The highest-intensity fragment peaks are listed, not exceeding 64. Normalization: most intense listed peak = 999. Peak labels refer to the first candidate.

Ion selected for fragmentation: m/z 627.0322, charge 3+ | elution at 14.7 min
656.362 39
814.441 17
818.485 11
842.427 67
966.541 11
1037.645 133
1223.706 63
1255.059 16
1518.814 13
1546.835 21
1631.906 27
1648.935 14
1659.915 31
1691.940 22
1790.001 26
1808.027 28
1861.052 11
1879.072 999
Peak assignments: 1879.07 parent; 1037.65 y10; 842.43 b8; 1223.71 y12; 656.36 b6; 1659.92 b16-NH3; 1808.03 y17; 1790.00 b17; 1691.94 y16-NH3; 1546.84 b15-NH3
Match: AVLRTDGEPRARLGALLA
Chance of being right: 60%
Competing matches: something unlisted (prob. 40%)

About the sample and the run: The sample was taken from Mus musculus. The peptides were analyzed without enzymatic digestion. Analysis was carried out on timsTOF Pro.